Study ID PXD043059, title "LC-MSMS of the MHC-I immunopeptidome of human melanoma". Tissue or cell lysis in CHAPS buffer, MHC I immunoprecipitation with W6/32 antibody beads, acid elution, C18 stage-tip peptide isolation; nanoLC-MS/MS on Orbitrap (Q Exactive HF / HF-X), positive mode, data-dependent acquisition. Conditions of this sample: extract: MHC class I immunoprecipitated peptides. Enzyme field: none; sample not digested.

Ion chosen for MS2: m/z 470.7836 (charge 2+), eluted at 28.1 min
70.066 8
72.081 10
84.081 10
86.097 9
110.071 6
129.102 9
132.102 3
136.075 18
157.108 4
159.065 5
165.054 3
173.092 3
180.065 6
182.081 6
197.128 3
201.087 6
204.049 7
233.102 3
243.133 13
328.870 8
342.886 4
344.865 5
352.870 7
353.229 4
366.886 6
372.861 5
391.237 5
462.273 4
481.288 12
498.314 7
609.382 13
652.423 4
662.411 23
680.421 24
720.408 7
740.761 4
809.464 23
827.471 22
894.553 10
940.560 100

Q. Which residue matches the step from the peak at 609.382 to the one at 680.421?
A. gap=71.039; residue=alanine (A); residue mass=71.037

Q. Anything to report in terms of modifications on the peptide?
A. No.

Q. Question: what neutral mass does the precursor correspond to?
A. 939.553 Da; that is (m/z − 1.00728) times 2.

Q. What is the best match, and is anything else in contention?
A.
#1 RPVQKAEL: 99%

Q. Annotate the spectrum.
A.
imm. P: 70.066
imm. V: 72.081
imm. K-17: 84.081
imm. L/I: 86.097
y1: 132.102
y2-18: 243.133
b3: 353.229
prec-17^2: 462.273
b4: 481.288
b5: 609.382
a6: 652.423
b6-18: 662.411
b6: 680.421
b7: 809.464
prec: 940.560

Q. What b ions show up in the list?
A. b3, b4, b5, b6 and b7.